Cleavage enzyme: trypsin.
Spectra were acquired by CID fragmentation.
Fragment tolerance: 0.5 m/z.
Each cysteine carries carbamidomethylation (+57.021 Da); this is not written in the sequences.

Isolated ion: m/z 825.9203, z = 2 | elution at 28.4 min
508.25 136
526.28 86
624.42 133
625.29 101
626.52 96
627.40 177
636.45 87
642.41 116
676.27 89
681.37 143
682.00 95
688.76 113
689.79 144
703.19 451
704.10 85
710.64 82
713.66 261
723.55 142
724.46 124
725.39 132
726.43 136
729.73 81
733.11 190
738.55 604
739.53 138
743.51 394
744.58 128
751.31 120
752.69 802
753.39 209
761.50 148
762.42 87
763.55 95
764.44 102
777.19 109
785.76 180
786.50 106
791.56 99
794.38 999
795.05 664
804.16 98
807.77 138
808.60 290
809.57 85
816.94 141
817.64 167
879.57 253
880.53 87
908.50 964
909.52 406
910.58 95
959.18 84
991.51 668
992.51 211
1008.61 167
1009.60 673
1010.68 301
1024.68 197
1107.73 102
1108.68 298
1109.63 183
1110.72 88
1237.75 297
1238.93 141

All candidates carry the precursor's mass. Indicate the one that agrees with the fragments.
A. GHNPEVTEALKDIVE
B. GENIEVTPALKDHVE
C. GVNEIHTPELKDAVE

Candidate B. Matching b and y ions: 2 for A, 12 for B and 4 for C.

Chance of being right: 99%
Fragment ions: 908.50 y8; 752.69 b14^2+; 1009.60 y9; 703.19 b13^2+; 909.52 y8 M+1; 743.51 b7; 1010.68 y9 M+1; 1108.68 y10; 1237.75 y11; 1024.68 b10; 733.11 y13^2+; 1109.63 y10 M+1; 627.40 y5; 816.94 prec-H2O^2+; 1238.93 y11 M+1; 726.43 b7-NH3; 624.42 b6-H2O; 725.39 b7-H2O; 744.58 b7 M+1; 642.41 b6; 526.28 b5-NH3